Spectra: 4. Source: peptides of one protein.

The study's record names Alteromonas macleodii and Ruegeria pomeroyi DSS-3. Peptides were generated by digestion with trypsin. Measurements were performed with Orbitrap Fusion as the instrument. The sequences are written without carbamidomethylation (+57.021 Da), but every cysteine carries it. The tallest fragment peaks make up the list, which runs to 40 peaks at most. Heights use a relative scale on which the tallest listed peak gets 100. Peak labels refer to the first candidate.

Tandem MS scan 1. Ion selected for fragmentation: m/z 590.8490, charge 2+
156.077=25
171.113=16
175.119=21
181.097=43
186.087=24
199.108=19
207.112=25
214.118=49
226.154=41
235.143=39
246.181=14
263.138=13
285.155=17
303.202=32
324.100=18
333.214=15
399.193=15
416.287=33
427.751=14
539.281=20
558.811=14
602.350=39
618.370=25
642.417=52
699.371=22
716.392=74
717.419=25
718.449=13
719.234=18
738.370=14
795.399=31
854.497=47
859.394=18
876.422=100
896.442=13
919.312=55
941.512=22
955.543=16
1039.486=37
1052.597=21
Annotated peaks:
y2 +VK	246.181
y3 +S	333.214
y6 +PVL	642.417
y8 +PD	854.497
y8++	427.751
y9 +T	955.543
y10 +P	1052.597
b2 +KP	226.154
b5 +TPD	539.281
Possible sequences:
1) KPTPDPVLSVK, secure

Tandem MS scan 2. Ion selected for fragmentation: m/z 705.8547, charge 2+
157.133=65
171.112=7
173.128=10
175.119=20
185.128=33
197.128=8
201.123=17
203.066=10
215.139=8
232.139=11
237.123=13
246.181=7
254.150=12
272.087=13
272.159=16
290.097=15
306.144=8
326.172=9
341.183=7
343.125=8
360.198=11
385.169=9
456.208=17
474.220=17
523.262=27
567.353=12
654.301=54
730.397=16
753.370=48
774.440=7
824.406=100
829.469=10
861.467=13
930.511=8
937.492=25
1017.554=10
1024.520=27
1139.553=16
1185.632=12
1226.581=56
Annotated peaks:
y1 +R	175.119
y2 +G	232.139
y3 +Q	360.198
y4 +Y	523.262
y5 +M	654.301
y6 +V	753.370
y7 +A	824.406
y8 +I	937.492
y9 +S	1024.520
y10 +D	1139.553
y11 +S	1226.581
b2 +AI	185.128
b3 +S	272.159
b5 +DS	474.220
b3-H2O	254.150
b5-H2O	456.208
a2	157.133
internal AV	171.112
internal IS-CO	173.128
internal IS	201.123
internal SD	203.066
internal SDS-H2O	272.087
internal SDS	290.097
Possible sequences:
1) AISDSIAVMYQGR, secure

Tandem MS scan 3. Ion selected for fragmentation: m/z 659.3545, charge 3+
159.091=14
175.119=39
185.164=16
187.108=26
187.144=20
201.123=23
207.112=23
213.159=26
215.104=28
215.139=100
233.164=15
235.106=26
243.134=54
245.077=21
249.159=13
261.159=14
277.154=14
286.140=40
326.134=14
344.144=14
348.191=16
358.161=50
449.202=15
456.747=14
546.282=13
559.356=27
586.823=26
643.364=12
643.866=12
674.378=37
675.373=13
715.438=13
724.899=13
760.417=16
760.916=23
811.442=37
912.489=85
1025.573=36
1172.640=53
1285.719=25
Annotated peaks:
y1 +R	175.119
y5	559.356
y6 +D	674.378
y7 +H	811.442
y8 +T	912.489
y8++	456.747
y9 +I	1025.573
y10 +F	1172.640
y10++	586.823
y11 +L	1285.719
y11++	643.364
y12++ +Y	724.899
y13++ +A	760.417
b2 +IE	243.134
b3 +D	358.161
a2	215.139
internal DV-CO	187.108
internal TV	201.123
internal AY-CO	207.112
internal DV	215.104
internal LF-CO	233.164
internal AY	235.106
internal ED	245.077
internal YL-CO	249.159
internal LF	261.159
internal YL	277.154
internal DVA	286.140
internal EDV-H2O	326.134
internal EDV	344.144
internal AYL	348.191
internal DVAY	449.202
y11++ 13C	643.866
y13++ 13C	760.916
Possible sequences:
1) IEDVAYLFITHDLATVR, secure

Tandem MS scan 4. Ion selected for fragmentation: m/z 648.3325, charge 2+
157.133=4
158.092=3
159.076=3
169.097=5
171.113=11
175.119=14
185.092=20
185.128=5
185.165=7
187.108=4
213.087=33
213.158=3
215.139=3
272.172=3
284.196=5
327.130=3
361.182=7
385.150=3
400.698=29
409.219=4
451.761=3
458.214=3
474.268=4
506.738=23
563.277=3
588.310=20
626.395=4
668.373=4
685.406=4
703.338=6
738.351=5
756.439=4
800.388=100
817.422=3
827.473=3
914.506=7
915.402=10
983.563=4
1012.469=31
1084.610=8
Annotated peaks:
y1 +R	175.119
y3 +GE	361.182
y4 +I	474.268
y5 +N	588.310
y6 +D	703.338
y7 +P	800.388
y7++	400.698
y8++ +D	458.214
y9 +P	1012.469
y9++	506.738
y10++ +L	563.277
b2 +LG	171.113
b3 +L	284.196
y1-NH3	158.092
internal PD-CO	185.092
internal PD	213.087
internal PDN	327.130
Possible sequences:
1) LGLPDPDNIGER, secure

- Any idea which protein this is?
  Peptide/nickel/opine uptake family ABC transporter, ATP-binding protein (SPO2998, Q5LP52, Ruegeria pomeroyi).

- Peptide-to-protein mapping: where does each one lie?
  LGLPDPDNIGER (145-156), KPTPDPVLSVK (272-282), IEDVAYLFITHDLATVR (468-484), AISDSIAVMYQGR (485-497).

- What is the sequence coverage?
  The protein has 545 residues and they cover 53 of them (10%).